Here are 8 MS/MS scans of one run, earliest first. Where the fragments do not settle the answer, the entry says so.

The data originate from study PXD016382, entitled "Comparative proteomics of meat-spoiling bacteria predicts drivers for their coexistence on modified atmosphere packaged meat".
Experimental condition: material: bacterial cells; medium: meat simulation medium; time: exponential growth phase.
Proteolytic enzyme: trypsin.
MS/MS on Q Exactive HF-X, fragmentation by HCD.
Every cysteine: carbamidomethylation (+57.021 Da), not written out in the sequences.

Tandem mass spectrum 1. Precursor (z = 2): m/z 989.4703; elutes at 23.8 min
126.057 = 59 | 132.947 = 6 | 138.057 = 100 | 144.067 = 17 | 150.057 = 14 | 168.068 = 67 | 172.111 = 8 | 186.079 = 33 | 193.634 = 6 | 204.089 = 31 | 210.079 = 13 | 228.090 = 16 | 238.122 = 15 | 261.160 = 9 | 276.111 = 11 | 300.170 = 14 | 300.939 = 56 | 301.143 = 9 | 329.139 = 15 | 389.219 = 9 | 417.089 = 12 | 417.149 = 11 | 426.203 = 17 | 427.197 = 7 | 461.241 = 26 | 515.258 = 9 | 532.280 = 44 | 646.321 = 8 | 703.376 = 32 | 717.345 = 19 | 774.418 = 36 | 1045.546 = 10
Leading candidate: unknown
Observed mass: 1976.926 Da

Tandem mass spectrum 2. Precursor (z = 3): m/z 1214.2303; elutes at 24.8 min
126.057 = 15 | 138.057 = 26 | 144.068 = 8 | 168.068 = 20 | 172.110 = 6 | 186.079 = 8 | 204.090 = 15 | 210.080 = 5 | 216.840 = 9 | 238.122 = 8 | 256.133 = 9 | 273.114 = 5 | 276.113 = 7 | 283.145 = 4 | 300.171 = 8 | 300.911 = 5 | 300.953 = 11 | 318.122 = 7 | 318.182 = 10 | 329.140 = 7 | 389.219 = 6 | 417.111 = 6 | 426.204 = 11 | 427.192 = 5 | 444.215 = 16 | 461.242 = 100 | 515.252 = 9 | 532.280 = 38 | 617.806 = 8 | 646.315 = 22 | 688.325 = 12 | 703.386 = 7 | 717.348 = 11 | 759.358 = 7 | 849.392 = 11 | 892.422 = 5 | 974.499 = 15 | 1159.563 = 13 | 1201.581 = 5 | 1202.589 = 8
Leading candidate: not identified
Observed mass: 3639.669 Da

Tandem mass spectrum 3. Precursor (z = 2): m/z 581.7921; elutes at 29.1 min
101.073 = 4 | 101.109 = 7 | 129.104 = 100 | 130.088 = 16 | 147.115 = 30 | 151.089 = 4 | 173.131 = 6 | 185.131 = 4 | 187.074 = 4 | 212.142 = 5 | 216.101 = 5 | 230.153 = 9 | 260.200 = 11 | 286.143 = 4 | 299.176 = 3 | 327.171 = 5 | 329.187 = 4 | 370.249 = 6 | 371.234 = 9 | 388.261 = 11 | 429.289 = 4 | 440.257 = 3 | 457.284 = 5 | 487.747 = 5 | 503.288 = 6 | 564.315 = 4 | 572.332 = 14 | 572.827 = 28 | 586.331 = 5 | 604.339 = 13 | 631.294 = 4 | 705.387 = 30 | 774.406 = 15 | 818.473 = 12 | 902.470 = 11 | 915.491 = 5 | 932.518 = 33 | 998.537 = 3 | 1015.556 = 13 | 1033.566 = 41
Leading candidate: GEVFVHAM(ox)EK, probability 25%
Observed mass: 1161.570 Da
Peak assignments: 130.088 (y1-NH3); 147.115 (y1); 187.074 (b2); 286.143 (b3); 631.294 (y5)

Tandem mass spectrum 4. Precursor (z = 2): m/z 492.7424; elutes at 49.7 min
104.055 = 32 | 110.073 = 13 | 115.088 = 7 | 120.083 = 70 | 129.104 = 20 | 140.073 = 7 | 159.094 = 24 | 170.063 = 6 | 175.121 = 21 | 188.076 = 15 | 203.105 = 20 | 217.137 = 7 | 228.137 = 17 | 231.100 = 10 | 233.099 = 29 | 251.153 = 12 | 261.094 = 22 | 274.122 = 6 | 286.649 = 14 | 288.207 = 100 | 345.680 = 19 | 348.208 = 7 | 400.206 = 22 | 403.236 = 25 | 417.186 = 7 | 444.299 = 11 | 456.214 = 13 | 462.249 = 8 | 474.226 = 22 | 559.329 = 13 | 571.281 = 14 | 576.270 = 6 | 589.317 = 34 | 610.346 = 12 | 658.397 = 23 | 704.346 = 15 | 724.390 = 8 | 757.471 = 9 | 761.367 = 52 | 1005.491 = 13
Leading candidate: unidentified
Observed mass: 983.470 Da

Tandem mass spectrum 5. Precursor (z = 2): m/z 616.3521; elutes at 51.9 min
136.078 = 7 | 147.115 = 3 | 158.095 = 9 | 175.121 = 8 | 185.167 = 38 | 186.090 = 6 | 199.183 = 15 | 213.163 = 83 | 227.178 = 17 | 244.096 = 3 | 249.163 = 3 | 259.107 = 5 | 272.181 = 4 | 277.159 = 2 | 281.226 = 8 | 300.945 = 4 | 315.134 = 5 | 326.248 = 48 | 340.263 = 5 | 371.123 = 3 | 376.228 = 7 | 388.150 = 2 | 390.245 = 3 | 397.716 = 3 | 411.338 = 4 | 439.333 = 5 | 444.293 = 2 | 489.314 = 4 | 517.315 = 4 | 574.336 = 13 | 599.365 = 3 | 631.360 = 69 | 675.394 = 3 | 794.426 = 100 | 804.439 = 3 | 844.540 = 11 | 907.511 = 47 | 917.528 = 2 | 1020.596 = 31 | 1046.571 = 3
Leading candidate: no peptide assigned
Observed mass: 1230.690 Da

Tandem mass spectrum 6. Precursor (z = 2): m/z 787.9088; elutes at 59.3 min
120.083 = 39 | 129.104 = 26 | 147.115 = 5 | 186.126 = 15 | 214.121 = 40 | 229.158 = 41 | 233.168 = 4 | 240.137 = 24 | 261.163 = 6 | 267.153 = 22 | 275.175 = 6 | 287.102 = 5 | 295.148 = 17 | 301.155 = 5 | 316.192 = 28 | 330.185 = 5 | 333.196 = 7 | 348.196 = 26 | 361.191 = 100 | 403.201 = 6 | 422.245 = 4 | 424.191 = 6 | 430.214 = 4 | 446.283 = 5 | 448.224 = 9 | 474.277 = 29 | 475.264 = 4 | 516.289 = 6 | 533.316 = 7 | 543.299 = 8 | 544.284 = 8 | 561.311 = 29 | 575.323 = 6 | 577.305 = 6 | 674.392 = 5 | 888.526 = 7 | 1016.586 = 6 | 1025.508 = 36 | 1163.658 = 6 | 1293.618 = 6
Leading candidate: unidentified
Observed mass: 1573.803 Da

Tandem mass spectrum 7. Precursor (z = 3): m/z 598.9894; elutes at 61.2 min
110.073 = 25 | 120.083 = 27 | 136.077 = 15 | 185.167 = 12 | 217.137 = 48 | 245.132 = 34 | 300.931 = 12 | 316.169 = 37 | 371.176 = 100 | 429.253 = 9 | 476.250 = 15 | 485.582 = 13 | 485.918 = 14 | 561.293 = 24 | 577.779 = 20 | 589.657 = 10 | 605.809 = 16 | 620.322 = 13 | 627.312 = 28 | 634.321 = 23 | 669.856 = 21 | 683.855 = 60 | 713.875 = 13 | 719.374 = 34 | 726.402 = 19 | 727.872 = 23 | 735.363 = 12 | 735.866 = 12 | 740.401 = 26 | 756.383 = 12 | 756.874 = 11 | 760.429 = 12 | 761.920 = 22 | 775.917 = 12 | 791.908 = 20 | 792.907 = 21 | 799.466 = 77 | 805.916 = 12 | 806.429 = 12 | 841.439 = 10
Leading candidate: AIRNDGVTLSDYQSKK, probability 45%
Observed mass: 1793.946 Da
Peak assignments: 136.077 (Imm-Y); 476.250 (y8-NH3++); 627.312 (b6); 726.402 (b7); 727.872 (y13++); 805.916 (y14++)

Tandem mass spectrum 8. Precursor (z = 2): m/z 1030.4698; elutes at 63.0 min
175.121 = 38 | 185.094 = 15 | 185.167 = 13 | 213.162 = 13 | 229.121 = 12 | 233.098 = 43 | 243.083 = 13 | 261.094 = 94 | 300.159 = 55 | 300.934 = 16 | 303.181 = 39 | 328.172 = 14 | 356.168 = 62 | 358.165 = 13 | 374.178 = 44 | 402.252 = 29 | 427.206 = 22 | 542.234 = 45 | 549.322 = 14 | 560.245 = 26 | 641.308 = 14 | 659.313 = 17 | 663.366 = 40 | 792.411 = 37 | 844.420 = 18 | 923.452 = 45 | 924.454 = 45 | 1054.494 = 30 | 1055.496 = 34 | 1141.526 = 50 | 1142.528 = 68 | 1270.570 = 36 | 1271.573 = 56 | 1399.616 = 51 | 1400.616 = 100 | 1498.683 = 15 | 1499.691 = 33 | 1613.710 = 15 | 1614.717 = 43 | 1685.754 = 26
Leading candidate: none found
Observed mass: 2058.925 Da